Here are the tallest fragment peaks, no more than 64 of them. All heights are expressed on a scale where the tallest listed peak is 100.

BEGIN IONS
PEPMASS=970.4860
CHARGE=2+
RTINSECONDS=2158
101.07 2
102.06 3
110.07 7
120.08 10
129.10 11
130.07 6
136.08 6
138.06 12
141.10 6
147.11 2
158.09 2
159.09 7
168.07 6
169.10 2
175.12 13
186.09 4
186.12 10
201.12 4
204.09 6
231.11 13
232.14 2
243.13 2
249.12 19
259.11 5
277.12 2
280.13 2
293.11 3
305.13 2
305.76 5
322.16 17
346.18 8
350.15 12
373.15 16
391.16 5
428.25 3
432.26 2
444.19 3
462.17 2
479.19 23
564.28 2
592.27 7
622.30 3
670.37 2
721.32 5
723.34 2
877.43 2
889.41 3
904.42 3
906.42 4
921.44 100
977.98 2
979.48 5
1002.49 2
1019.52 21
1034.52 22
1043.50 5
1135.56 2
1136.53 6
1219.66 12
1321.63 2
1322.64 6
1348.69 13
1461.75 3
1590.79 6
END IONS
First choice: WYEIEK(cam)IPTTFENGR, probability 90%
Monoisotopic mass: 1938.9476 Da
Share of listed intensity explained: 74%
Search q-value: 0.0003
Source protein: Apolipoprotein D (APOD, P05090)
Residues: 46-60
Neutral mass: 1938.957 Da
Identified fragments: {"102.06": "immonium E", "120.08": "immonium F", "136.08": "immonium Y", "158.09": "y1-NH3", "159.09": "immonium W", "175.12": "y1", "231.11": "TF-H2O internal", "232.14": "y2", "243.13": "EI internal", "249.12": "TF internal", "259.11": "FE-H2O internal", "277.12": "FE internal", "293.11": "YE internal", "322.16": "a2", "346.18": "y3", "350.15": "b2", "373.15": "FEN-H2O internal", "391.16": "FEN internal", "479.19": "b3", "564.28": "a4", "592.27": "b4", "622.30": "y5", "721.32": "b5", "723.34": "y6", "877.43": "y14(2+)", "889.41": "b6-NH3", "904.42": "y8-NH3", "906.42": "b6", "921.44": "y8", "1002.49": "b7-NH3", "1019.52": "b7", "1034.52": "y9", "1219.66": "y10", "1348.69": "y11", "1461.75": "y12", "1590.79": "y13"}

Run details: Taxon: Homo sapiens. The sample: material: HDL from plasma; clinical group: hemodialysis, non-diabetic. The digesting enzyme was trypsin. Instrument of acquisition: Q Exactive.